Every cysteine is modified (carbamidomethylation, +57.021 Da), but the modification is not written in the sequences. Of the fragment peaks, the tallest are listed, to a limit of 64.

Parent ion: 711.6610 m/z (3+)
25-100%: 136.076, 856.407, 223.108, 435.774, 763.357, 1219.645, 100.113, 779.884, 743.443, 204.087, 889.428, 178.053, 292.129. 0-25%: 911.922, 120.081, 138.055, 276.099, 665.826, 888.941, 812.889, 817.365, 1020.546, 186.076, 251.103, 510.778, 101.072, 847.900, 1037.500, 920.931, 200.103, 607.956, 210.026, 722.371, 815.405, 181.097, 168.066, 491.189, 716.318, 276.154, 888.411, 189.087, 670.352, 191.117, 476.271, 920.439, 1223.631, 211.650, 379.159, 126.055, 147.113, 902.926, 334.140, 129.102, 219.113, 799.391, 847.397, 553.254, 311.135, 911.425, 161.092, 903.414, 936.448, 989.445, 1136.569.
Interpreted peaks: 147.113 is y1 +K | 276.154 is y2 +E | 476.271 is y4 +TV | 670.352 is y6 +GH | 799.391 is y7 +E | 936.448 is y8 +H | 1037.500 is y9 +T | 1136.569 is y10 +V | 763.357 is y13++ +TCQ | 812.889 is y14++ +V | 856.407 is y15++ +S | 920.439 is y16++ +Q | 129.102 is y1-H2O | 847.397 is y15-H2O++ | 847.900 is y15-NH3++ | 911.425 is y16-H2O++ | 911.922 is y16-NH3++ | 276.099 is b2-H2O | 491.189 is b4-H2O | 379.159 is internal YQS | 101.072 is imm. Q | 136.076 is imm. Y
Interpretation: (+43.01)-SYQSVTCQVTHEGHTVEK
Conf.: likely

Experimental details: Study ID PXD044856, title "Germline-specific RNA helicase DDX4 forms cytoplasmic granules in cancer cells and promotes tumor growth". Derived from Homo sapiens. Recorded for this sample: treatment: anti-DDX4 immunoprecipitation; extract: immunoprecipitate. The proteins underwent trypsin digestion. For these measurements the instrument was LTQ Orbitrap Elite and fragmentation was done by HCD.